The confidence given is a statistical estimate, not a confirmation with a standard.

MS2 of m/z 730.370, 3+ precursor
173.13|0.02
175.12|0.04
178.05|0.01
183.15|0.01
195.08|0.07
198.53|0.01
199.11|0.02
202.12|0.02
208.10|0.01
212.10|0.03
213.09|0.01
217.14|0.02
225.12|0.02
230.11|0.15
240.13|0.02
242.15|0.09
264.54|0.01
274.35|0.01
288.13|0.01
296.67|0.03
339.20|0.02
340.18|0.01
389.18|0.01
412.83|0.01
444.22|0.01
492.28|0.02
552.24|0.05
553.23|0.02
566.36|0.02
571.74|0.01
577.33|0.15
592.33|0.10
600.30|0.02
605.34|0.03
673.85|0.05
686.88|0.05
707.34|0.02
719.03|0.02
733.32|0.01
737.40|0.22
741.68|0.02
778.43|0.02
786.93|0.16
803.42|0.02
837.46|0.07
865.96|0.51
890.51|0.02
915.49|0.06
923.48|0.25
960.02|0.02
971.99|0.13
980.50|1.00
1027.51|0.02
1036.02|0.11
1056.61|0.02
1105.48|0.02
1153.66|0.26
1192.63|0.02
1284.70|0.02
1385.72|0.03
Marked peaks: {"175.12": "y1 +R", "592.33": "y4 +NRF", "296.67": "y4²⁺", "605.34": "y9²⁺", "686.88": "y10²⁺ +Y", "737.40": "y11²⁺ +T", "786.93": "y12²⁺ +V", "837.46": "y13²⁺ +T", "865.96": "y14²⁺ +G", "923.48": "y15²⁺ +D", "980.50": "y16²⁺ +N", "230.11": "b2 +TQ", "803.42": "y6-NH3", "1192.63": "y9-NH3", "971.99": "y16-NH3²⁺", "1036.02": "y17-NH3²⁺", "212.10": "b2-H2O", "213.09": "b2-NH3", "202.12": "a2"}
Sequence: TQNDGTVTYYLILDNRFR, high, 99%
Calculated monoisotopic mass: 2188.0913 Da; Matched intensity: 70%; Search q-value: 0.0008; Order taken from the database: T1-Q2, Y10-D14, N15-F17

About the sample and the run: Material from Arabidopsis thaliana was analysed. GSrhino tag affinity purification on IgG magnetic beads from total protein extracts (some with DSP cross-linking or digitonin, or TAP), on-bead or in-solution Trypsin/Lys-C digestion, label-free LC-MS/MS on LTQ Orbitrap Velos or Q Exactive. The protease here was trypsin.